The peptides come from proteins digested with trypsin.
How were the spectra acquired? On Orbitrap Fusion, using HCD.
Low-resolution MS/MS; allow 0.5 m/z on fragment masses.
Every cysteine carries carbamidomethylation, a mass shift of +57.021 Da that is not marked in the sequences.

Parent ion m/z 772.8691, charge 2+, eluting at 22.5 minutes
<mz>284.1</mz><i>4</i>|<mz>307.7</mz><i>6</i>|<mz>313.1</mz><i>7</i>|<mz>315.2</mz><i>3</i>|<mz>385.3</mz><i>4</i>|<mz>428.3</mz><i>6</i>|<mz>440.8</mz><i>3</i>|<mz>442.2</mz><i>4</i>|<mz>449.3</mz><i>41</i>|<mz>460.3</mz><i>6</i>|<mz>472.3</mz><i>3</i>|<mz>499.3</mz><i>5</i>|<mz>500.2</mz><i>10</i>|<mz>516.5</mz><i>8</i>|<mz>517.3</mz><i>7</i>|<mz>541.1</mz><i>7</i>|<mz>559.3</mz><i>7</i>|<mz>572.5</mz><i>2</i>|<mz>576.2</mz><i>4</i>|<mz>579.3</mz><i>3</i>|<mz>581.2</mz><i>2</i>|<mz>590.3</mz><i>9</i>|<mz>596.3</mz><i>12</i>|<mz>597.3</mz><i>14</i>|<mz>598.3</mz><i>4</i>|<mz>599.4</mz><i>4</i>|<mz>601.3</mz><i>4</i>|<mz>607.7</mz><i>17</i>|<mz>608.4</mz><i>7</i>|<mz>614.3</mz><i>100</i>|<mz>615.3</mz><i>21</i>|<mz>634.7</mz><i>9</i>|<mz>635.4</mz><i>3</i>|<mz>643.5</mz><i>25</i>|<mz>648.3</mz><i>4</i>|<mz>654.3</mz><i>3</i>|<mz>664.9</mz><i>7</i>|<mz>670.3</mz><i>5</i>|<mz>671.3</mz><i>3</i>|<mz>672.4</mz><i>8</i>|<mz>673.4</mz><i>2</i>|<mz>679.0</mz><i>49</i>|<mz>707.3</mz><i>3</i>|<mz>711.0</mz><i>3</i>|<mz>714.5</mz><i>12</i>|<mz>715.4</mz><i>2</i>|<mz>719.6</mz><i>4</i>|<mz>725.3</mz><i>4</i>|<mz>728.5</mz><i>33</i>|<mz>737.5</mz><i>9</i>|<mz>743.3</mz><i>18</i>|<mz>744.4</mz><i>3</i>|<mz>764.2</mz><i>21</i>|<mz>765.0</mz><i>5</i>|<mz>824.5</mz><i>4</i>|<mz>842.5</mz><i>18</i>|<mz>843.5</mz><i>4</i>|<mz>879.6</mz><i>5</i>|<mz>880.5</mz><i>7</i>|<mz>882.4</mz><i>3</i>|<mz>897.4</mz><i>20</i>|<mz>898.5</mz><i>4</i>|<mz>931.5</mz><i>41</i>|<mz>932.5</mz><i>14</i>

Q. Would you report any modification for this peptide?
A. The answer is no.

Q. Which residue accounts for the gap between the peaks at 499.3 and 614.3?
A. Subtraction gives 115.0, which matches the residue mass of aspartate (D) (115.0).

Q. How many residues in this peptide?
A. It has 15 residues.

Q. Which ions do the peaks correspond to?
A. 428.3 b3, 449.3 b8²⁺, 460.3 y5, 499.3 b4, 596.3 b5-H2O, 597.3 b5-NH3, 598.3 b5-NH3 iso1, 614.3 b5, 615.3 b5 iso1, 643.5 b12²⁺, 648.3 y7, 679.0 b13²⁺, 728.5 b14²⁺, 879.6 b8-H2O, 880.5 b8-NH3, 897.4 b8, 898.5 b8 iso1, 931.5 y10, 932.5 y10 iso1

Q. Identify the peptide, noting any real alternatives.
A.
* RRDADPADTSEAAVA (confidence 0.99)

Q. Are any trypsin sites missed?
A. Missed cleavage count: 2; located after R1 and R2.